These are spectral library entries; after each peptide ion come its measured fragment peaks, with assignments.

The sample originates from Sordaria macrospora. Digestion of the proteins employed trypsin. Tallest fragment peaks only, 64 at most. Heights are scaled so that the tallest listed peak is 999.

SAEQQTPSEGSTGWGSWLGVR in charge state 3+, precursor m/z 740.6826
157.097	26	internal GV
159.076	132	b2
159.091	365	imm W
167.081	16	internal PS-H2O
171.076	14	?
175.119	127	y1
185.091	39	internal PS
187.086	15	?
212.102	17	?
216.113	40	internal GW-CO
240.097	92	internal EQ-H2O
244.107	38	internal GW
257.124	41	internal QQ
258.107	70	internal EQ
274.188	16	y2
288.118	61	b3
296.123	37	?
313.128	19	?
314.179	15	y3-NH3
331.208	234	y3
341.144	16	?
353.145	15	?
358.171	16	internal QQT
368.157	30	?
371.156	70	internal PSEG
416.176	65	b4
444.290	154	y4
469.203	23	?
472.197	16	?
481.201	14	?
500.201	20	?
523.215	28	?
526.220	18	b5-H2O
541.224	30	?
544.235	71	b5
559.239	18	internal PSEGST
598.249	19	?
600.259	20	?
609.257	18	?
616.258	16	?
627.272	95	b6-H2O
628.257	64	b6-NH3
630.372	175	y5
645.281	147	b6
717.405	193	y6
757.410	15	?
770.354	15	?
774.427	999	y7
788.878	17	?
795.325	20	?
802.337	23	?
958.411	18	b9
960.504	308	y8
1017.525	430	y9
1118.569	138	y10
1169.562	81	?
1205.581	62	?
1226.599	19	?
1242.515	31	b13-H2O
1262.610	49	y12
1263.632	81	?
1391.661	14	y13
1392.633	16	?
1479.664	19	?
Probability: 99%

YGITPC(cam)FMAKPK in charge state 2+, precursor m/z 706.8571
104.053	22	imm M
110.072	35	?
115.087	17	?
129.102	172	y1-H2O
136.076	183	imm Y
143.118	32	internal GI-CO
147.113	30	y1
171.113	56	internal GI
175.119	25	?
187.145	40	internal IT-CO
193.097	27	a2
197.128	39	internal IT-H2O
200.139	42	internal AK
215.139	127	internal IT
217.137	47	?
221.092	232	b2
226.155	71	y2-H2O
230.095	29	internal PC(cam)-CO
243.134	13	?
244.165	264	y2
254.150	61	internal GIT-H2O
258.091	116	internal PC(cam)
272.160	114	internal GIT
277.118	21	?
289.153	39	?
306.182	18	a3
322.138	33	?
334.175	160	b3
372.259	68	y3
390.200	18	?
405.159	136	internal PC(cam)F
407.229	35	a4
417.212	137	b4-H2O
425.205	26	?
435.223	162	b4
439.147	30	internal C(cam)FM
441.224	18	y7++
443.298	50	y4
489.748	169	y8++
508.206	26	?
510.181	35	internal C(cam)FMA
516.225	27	?
531.245	14	?
536.199	115	internal PC(cam)FM
540.272	109	y9++
574.339	57	y5
579.241	42	?
607.236	218	internal PC(cam)FMA
637.246	22	?
690.275	30	?
721.404	97	y6
735.331	228	internal PC(cam)FMAK
789.388	18	?
792.423	21	?
813.501	15	?
836.380	62	?
881.434	109	y7
978.487	999	y8
1023.440	15	b9-H2O
1035.505	22	?
1079.538	251	y9
1140.601	52	?
1192.616	18	y10
1249.624	39	?
Probability: 99%